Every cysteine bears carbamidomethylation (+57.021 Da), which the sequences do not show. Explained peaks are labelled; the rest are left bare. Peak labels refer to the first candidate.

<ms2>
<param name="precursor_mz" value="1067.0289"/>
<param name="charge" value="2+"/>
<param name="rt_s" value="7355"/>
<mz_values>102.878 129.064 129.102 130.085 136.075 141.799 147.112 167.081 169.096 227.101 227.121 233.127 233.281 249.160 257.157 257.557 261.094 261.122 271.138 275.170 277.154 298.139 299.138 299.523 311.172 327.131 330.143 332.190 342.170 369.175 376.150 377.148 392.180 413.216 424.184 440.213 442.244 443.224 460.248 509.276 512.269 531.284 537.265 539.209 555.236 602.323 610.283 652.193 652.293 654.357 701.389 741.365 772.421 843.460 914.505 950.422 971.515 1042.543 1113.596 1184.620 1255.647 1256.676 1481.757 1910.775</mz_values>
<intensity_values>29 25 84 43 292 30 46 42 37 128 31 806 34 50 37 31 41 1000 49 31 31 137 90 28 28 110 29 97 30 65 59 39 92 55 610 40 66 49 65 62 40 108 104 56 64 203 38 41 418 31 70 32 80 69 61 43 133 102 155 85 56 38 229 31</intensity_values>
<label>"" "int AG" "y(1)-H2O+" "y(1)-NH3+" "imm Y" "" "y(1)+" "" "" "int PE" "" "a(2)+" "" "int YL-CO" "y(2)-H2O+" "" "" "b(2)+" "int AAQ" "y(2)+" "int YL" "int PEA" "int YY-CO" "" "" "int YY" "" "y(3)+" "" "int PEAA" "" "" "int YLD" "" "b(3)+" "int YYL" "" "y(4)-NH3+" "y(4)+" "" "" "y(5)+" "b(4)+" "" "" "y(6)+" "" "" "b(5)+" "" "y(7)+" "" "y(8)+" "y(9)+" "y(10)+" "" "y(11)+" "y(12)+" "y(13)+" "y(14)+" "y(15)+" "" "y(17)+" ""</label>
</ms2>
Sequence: PYYLDPEAAAAGAAAVAAQGQK
Assignment confidence: 99%
Chemical formula: C95H145N25O31
Error: -5.0 ppm
Share of listed intensity explained: 84%
Bonds covered: 19 of 21
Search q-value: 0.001
Protein match: phosphoglycerate mutase (2,3-diphosphoglycerate-dependent) (DASC09_027150, A0AAV5QM16)
Measured neutral mass: 2132.043 Da
Termini: one end was not made by the enzyme
Order not fixed by the main ion series: P1-Y2, P6-E7

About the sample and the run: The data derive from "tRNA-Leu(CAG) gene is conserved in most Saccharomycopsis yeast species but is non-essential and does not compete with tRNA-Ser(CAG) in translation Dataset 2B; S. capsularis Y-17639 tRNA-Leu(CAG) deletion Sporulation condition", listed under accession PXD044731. The sample was obtained from Saccharomycopsis capsularis. Sample conditions: strain: NRRL Y-17639; genotype: tRNA-Leu(CAG) deletion; material: cells; treatment: sporulation condition; medium: YM agar; time: 24 days at 25 °C. Digest: trypsin. Instrument used: Q Exactive. Fragmentation used: HCD.